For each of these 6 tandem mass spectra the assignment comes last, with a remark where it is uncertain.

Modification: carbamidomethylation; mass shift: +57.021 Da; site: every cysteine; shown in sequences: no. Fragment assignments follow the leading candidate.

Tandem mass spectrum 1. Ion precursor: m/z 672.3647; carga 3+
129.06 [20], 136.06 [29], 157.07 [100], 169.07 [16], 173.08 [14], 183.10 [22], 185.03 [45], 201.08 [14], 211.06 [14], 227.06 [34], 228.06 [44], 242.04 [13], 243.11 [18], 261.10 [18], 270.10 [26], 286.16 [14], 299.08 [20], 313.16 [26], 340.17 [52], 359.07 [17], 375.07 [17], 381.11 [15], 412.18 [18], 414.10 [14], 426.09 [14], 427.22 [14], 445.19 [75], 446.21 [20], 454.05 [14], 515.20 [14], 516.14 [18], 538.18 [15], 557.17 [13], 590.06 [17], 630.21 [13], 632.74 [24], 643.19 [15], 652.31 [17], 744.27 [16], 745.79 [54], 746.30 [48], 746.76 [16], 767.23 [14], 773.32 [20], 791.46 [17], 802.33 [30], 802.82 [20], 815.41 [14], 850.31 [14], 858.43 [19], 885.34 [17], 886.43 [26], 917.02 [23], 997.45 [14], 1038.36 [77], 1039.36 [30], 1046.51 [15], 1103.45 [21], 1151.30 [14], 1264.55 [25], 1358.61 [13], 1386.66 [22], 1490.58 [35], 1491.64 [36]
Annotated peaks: none made
Potential peptides: unidentified

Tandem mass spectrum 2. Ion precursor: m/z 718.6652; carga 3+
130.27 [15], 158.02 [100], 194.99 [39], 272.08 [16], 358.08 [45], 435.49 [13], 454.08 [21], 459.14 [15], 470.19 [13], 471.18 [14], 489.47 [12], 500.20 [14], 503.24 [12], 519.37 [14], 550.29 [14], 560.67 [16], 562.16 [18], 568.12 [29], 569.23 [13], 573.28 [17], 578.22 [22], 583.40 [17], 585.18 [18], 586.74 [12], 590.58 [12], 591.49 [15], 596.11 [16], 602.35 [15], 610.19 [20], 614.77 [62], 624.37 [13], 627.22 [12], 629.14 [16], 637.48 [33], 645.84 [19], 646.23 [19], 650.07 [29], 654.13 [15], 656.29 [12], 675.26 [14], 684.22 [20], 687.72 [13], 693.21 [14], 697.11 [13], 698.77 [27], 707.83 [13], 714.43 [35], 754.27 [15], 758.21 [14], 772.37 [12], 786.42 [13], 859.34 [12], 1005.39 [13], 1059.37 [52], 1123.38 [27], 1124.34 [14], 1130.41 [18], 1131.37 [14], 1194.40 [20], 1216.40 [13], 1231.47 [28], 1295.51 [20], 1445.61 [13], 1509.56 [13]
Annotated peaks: none made
Potential peptides: unassigned

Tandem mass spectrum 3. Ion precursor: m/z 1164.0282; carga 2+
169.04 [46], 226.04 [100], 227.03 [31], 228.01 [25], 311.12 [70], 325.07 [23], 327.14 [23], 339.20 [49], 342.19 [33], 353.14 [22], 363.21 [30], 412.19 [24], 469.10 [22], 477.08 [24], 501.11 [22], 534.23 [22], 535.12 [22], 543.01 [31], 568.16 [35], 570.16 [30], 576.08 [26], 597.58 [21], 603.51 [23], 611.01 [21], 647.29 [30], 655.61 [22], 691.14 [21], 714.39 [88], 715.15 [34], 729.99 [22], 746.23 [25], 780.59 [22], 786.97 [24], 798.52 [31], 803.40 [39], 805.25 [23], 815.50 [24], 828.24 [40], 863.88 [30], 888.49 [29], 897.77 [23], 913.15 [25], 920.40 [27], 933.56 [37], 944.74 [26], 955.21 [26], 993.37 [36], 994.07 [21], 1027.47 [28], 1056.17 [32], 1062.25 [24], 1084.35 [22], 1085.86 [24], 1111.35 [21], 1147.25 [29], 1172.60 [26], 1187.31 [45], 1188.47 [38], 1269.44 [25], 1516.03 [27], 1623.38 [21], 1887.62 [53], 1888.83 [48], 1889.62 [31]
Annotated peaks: none made
Potential peptides: no reliable match

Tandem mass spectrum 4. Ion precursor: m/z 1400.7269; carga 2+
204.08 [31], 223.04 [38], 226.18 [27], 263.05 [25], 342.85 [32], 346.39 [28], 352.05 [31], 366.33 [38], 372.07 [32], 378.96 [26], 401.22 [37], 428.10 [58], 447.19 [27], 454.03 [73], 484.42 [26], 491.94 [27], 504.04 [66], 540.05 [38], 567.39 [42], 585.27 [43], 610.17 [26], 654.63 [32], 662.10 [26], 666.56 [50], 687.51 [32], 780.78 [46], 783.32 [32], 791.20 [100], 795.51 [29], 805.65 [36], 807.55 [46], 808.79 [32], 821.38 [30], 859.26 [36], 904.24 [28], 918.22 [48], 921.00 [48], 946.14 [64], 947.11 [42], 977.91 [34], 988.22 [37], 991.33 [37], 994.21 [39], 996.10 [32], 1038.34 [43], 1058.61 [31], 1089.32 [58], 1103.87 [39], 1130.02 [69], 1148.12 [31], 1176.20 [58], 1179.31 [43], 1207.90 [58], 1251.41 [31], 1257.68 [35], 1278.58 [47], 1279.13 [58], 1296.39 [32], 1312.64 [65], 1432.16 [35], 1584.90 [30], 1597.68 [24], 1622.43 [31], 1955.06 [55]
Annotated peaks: none made
Potential peptides: unassigned

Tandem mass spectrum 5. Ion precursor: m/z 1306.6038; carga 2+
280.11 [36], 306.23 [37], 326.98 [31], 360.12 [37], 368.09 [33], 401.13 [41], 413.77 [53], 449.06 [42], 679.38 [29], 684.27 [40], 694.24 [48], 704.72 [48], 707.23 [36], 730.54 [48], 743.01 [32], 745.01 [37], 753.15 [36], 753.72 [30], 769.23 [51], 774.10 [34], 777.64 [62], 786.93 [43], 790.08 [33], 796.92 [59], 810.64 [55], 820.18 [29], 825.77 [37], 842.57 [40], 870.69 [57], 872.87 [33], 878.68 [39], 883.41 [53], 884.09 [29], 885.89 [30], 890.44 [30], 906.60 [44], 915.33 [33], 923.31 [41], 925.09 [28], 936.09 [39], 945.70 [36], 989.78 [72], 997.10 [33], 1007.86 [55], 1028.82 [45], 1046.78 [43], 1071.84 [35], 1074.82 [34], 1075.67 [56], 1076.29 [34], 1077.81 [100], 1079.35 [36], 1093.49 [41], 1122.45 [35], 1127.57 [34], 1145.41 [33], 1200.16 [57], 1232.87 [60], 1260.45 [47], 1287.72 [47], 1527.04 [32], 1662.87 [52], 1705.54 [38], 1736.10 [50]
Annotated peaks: none made
Potential peptides: unidentified

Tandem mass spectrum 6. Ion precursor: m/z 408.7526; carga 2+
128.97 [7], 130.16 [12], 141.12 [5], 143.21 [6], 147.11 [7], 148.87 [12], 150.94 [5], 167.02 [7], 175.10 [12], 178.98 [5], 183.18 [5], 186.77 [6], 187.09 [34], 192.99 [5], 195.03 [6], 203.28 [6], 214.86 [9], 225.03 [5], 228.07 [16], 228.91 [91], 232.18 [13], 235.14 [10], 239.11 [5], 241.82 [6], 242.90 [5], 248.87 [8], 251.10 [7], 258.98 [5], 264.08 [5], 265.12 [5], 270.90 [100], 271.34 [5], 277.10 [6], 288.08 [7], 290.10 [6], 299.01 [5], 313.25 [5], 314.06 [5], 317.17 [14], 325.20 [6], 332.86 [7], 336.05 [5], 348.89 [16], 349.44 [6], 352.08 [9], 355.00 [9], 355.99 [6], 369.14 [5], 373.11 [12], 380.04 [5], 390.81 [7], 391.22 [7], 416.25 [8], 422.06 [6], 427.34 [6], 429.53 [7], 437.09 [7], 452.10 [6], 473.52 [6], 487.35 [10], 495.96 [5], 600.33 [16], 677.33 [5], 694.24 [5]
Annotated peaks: none made
Potential peptides: none found

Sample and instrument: The sample is from Trichodesmium erythraeum IMS101. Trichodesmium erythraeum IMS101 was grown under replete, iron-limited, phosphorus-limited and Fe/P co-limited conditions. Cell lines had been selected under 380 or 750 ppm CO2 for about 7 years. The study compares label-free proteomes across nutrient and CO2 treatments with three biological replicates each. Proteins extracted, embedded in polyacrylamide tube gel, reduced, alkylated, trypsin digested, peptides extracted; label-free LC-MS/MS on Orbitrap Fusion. The sample: strain: IMS101. Digestion enzyme: trypsin. Instrument: Orbitrap Fusion. Expect fragment mass errors of up to 0.5 m/z.